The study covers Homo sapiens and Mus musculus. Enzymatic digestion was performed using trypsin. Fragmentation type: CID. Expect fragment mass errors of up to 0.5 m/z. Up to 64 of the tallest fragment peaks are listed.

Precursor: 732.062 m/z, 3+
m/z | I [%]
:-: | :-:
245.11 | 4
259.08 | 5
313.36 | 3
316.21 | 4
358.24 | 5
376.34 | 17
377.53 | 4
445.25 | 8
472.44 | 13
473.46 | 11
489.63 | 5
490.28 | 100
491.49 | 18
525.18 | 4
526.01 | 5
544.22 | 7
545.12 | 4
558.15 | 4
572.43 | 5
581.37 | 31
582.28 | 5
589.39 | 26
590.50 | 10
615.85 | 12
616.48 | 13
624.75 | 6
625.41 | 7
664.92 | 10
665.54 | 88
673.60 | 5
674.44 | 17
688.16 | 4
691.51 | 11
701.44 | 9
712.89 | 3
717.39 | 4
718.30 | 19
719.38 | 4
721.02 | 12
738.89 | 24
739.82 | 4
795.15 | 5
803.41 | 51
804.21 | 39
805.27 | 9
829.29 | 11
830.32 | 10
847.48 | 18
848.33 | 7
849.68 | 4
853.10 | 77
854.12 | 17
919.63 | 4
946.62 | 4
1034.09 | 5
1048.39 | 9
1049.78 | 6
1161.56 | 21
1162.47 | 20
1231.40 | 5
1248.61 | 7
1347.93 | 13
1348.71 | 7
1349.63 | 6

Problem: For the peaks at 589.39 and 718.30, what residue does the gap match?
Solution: Observed 128.91, residue mass 129.04, matched to glutamate (E).

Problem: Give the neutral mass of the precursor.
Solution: The m/z less the proton mass (1.00728), all multiplied by 3, is 2193.164 Da.

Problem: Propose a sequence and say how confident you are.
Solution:
  [+229.1629]-MGSSVIDEISVEEVNK[+229.1629] | 0.99

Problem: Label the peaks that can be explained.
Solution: y1 (376.34), y2 (490.28), y3 (589.39), y4 (718.30), y5 (847.48), y6 (946.62), b5 (691.51), b7 (919.63), b8 (1048.39), b9 (1161.56), b9++ (581.37), b10 (1248.61), b10++ (624.75), b11 (1347.93), b11++ (674.44), b12++ (738.89), b13++ (803.41), b14++ (853.10), y1-H2O (358.24), y2-H2O (472.44), y4-NH3 (701.44), b10-H2O++ (615.85), b11-H2O++ (665.54), y1 isotope (377.53), y3 isotope (590.50), y4 isotope (719.38), y5 isotope (848.33)

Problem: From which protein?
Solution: Structural maintenance of chromosomes protein 4 (Smc4, Q8CG47, Mus musculus), residues 761 to 776.